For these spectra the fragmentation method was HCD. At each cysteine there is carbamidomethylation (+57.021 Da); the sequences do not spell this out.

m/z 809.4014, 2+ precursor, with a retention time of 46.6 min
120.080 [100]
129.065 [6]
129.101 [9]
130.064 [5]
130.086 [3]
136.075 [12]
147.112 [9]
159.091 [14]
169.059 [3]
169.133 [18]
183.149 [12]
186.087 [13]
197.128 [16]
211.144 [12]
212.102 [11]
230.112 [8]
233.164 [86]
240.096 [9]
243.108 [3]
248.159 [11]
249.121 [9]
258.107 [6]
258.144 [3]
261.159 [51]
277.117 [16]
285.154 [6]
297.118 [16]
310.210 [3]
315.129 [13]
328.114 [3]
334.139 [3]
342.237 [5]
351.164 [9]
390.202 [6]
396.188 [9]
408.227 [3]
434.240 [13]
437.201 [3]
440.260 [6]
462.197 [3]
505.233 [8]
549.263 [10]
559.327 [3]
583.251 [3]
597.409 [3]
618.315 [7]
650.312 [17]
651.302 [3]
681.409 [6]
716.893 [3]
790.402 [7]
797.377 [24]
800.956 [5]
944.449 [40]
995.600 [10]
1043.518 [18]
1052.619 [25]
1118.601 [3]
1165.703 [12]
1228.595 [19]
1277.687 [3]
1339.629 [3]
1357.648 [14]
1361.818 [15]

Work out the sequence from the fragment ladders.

Precursor m/z 809.4014, charge 2+, neutral mass 1616.788 Da.

y series, reading in from the C-terminus, initial value water plus a proton (19.018):
y1 147.112: +128.094 = K
y2 248.159: +101.047 = T
y3 434.240: +186.081 = W
y4 549.263: +115.023 = D
y5 650.312: +101.049 = T
y6 797.377: +147.065 = F
y7 944.449: +147.072 = F
y8 1043.518: +99.069 = V
y10 1228.595: +185.077 = a mass that would fit A + N, or G + Q
y11 1357.648: +129.053 = E
MH+ exceeds the last y ion by 260.15, corresponding to a mass that would fit F + L/I

b-ion series, N-terminus onward, starting at 1.007 (a proton):
b2 261.159: +260.152 = a mass that would fit F + L/I
b3 390.202: +129.043 = E

Result: [260.152]E[185.077]VFFTDWTK, incomplete where a mass is shown.

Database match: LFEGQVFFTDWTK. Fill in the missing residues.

The gap of 260.152 is LF, calculated 260.152.
The gap of 185.077 is GQ, calculated 185.080.
The peptide's calculated mass is 1616.787 Da.

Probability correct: 0.99
Assignments: Imm-F = 120.080 | a2 = 233.164 | b2 = 261.159 | y7 = 944.449 | y6 = 797.377 | y10 = 1228.595 | y8 = 1043.518 | y5 = 650.312 | EGQ-H2O internal = 297.118 | FE internal = 277.117 | Imm-W = 159.091 | y11 = 1357.648 | GQ internal = 186.087 | y3 = 434.240 | EGQ internal = 315.129 | y2 = 248.159 | y4 = 549.263 | FFT internal = 396.188 | FT internal = 249.121 | y1 = 147.112 | y1-H2O = 129.101 | GQV internal = 285.154 | b3 = 390.202 | y11-H2O = 1339.629 | y1-NH3 = 130.086 | FEGQ internal = 462.197 | FEG internal = 334.139